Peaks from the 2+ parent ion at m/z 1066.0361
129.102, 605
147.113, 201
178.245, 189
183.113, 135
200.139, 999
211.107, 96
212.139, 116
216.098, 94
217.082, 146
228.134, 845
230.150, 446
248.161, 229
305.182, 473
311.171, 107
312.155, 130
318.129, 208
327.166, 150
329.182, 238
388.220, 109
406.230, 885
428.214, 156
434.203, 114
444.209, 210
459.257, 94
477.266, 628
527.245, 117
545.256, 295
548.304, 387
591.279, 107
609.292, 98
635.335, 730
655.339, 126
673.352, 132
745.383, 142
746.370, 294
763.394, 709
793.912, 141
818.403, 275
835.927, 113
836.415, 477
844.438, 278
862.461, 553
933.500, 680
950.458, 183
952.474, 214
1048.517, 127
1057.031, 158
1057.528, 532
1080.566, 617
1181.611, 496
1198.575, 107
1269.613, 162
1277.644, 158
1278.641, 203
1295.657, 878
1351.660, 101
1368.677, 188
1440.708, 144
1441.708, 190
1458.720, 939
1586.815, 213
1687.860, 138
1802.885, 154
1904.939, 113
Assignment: NLTDTKYNTFAVQSAATGTK
Match probability: 99%
Close rivals: none close
Modifications: none | Precursor error: -0.8 ppm | Intensity explained: 94% | Cleavages seen: 18 of 19 | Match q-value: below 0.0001 | Measured neutral mass: 2130.058 Da | Stretches of unproven order: N1-L2
Matched peaks:
mz,ion
147.113,y1
248.161,y2
305.182,y3
406.230,y4
477.266,y5
548.304,y6
635.335,y7
763.394,y8
862.461,y9
933.500,y10
1080.566,y11
1181.611,y12
1295.657,y13
1458.720,y14
1586.815,y15
793.912,y15^2
1687.860,y16
844.438,y16^2
1802.885,y17
952.474,y18^2
228.134,b2
329.182,b3
444.209,b4
545.256,b5
673.352,b6
836.415,b7
950.458,b8
1198.575,b10
1269.613,b11
1368.677,b12
129.102,y1-H2O
230.150,y2-H2O
388.220,y4-H2O
459.257,y5-H2O
745.383,y8-H2O
746.370,y8-NH3
1277.644,y13-H2O
1278.641,y13-NH3
1440.708,y14-H2O
835.927,y16-NH3^2
211.107,b2-NH3
311.171,b3-H2O
312.155,b3-NH3
527.245,b5-H2O
655.339,b6-H2O
818.403,b7-H2O
591.279,b10-NH3^2
1351.660,b12-NH3
200.139,a2
1057.031,p-H2O^2
1057.528,p-NH3^2
216.098,internal NT
217.082,internal TD
318.129,internal TDT
434.203,internal NTFA
1441.708,y14-H2O 13C

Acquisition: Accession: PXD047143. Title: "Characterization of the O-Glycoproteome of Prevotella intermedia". Sample: Prevotella intermedia ATCC 25611 = DSM 20706. Conditions of this sample: strain: ATCC 25611. The protease here was trypsin. The experiment used Orbitrap Fusion Lumos as its mass spectrometer.